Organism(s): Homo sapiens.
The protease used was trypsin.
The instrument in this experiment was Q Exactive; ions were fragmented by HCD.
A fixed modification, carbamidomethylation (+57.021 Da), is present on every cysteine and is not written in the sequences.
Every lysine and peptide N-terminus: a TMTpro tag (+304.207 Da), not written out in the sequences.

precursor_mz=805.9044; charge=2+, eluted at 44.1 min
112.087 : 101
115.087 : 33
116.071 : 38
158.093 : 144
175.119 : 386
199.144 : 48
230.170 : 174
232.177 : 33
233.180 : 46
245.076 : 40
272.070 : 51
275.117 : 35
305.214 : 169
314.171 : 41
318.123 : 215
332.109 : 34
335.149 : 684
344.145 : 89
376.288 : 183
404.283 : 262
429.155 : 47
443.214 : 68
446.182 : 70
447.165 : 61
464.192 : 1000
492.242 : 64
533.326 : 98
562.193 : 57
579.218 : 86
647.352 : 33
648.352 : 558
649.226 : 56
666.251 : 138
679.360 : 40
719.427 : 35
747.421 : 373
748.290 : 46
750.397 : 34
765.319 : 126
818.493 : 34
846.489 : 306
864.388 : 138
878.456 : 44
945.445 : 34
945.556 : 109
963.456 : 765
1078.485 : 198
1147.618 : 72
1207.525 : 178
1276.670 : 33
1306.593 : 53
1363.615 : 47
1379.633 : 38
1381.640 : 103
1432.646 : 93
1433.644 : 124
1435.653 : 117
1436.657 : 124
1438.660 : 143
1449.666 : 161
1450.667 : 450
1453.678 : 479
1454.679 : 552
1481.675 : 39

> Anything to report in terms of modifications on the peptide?
None.

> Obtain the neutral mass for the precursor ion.
First m/z − 1.00728, then × 2: 1609.794 Da.

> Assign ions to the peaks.
175.119 (y1), 335.149 (y2), 464.192 (y3), 579.218 (y4), 666.251 (y5), 765.319 (y6), 864.388 (y7), 963.456 (y8), 1078.485 (y9), 1207.525 (y10), 404.283 (b1), 533.326 (b2), 648.352 (b3), 747.421 (b4), 846.489 (b5), 945.556 (b6), 1147.618 (b8), 1276.670 (b9), 158.093 (y1-17), 318.123 (y2-17), 446.182 (y3-18), 447.165 (y3-17), 562.193 (y4-17), 649.226 (y5-17), 748.290 (y6-17), 945.445 (y8-18), 376.288 (a1), 719.427 (a4), 818.493 (a5), 199.144 (int(VV)), 245.076 (int(ED)), 314.171 (int(DVV)), 332.109 (int(SDE)), 344.145 (int(EDV)), 443.214 (int(EDVV)), 112.087 (Imm-R-17), 305.214 (whole tag)

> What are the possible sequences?
VEDVVVSDECR
Estimated confidence: very strong, 99%
Other contenders: nothing close

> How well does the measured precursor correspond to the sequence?
Theoretical m/z 805.9044; mass error 0.0 ppm.

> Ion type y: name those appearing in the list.
y1, y2, y3, y4, y5, y6, y7, y8, y9 and y10.